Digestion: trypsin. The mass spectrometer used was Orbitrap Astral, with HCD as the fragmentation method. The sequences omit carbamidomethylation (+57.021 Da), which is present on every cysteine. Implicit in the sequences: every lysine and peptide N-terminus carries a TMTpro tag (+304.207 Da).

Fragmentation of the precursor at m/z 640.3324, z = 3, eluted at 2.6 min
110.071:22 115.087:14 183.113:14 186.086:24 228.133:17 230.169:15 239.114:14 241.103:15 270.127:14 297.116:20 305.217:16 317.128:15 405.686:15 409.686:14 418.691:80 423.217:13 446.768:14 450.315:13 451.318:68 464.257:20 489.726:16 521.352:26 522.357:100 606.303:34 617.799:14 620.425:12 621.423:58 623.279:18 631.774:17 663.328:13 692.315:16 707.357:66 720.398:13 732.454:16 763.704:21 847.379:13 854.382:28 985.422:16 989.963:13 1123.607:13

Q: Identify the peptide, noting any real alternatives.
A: EGDTM[Oxidation]MGQQVAK
Est. probability: 0.90
Lower-ranked matches: EGDTMM[Oxidation]GQQVAK (confidence 0.10)

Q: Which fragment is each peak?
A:
186.086  internal GQ
228.133  internal QV
317.128  internal MGQ
451.318  y1
522.357  y2
606.303  b3
621.423  y3
707.357  b4
732.454  y4-NH3
854.382  b5
985.422  b6

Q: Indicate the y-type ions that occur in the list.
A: y1, y2 and y3.

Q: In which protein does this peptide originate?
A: Prostaglandin reductase 1 (PTGR1, Q14914), residues 59 to 70.